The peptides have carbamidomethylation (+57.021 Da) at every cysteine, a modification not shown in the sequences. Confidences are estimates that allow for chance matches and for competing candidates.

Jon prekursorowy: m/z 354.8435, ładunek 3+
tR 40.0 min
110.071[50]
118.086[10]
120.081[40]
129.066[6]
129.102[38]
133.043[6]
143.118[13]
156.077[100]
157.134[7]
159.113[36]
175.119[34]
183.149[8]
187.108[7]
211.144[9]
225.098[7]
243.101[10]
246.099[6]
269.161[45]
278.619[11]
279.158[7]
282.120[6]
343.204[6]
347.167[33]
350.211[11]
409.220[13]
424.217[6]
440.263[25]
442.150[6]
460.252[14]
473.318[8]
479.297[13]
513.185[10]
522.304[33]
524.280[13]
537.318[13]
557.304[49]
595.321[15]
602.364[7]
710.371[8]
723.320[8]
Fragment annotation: imm(H) (110.071); b2 (129.066); imm(C(cam)) (133.043); y1 (156.077); y2 (269.161); GSH internal (282.120); y7++ (424.217); GSHC internal (442.150); y4 (479.297); b5 (513.185); y6 (710.371)
Putative IDs: {"AGSHCAPLLH": "99%"}
PTMs: only the fixed ones | Elemental formula: C45H71N15O13S | Theoretical neutral mass: 1061.5076 Da | Precursor mass error: +1.0 ppm | Explained intensity: 34% | Bonds covered: 7 of 9 | Peptide ends: one end was not made by the enzyme | Residues whose order the peaks leave open: A1-G2, P7-L8

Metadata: Proteolysis: trypsin. Fragment spectra were generated by HCD and measured on Orbitrap Exploris 480.